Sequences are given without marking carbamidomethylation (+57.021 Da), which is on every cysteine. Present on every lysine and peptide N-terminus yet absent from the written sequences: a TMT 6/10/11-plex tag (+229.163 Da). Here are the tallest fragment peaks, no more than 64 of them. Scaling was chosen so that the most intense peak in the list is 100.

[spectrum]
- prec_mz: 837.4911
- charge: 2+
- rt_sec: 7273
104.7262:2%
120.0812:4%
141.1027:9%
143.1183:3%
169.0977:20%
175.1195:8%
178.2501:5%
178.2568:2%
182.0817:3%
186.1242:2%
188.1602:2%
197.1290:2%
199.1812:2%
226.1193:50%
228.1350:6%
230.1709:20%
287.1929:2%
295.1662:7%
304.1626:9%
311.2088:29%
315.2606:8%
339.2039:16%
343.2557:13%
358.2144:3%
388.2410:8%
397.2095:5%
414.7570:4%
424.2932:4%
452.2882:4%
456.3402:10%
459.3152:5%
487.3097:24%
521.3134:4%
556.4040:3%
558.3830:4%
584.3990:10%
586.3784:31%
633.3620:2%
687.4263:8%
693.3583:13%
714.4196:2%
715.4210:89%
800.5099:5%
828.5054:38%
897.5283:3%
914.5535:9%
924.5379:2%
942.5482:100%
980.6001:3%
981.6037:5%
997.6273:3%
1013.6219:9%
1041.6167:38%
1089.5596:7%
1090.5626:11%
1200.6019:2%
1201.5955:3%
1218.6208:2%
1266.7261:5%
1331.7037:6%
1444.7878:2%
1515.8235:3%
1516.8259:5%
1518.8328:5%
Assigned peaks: internal PA-CO 141.10, internal PA 169.10, y1 182.08, internal VP 197.13, internal PAG 226.12, internal IN 228.14, cleaved tag 230.17, b1 287.19, y2 295.17, internal PAGI 339.20, b2 388.24, internal PAGIL 452.29, a3 459.32, b3 487.31, a4 558.38, b4 586.38, y6 633.36, a5 687.43, b5 715.42, a6 800.51, b6 828.51, a7 914.55, b7-H2O 924.54, b7 942.55, a8 1013.62, b8 1041.62, b11 1266.73
Peptide call: GTVVEINVPAGILY, probability 99%
Modifications: only the fixed ones | Monoisotopic mass: 1672.9603 Da | Intensity explained: 72% | Bond coverage: 11 of 13 | Protein match: Transcription elongation factor GreA (greA, B8FZE7)

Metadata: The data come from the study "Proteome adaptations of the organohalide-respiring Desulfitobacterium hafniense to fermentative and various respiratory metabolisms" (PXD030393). The origin of the sample is Desulfitobacterium hafniense DCB-2. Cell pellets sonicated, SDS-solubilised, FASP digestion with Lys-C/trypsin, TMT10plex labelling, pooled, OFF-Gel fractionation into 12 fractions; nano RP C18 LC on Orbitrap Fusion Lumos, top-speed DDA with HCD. Conditions of this sample: strain: DCB-2; material: cells; extract: OFF-Gel peptide fraction; fraction: 01. enzyme=trypsin. Fragmentation by HCD; spectra measured on Orbitrap Fusion Lumos.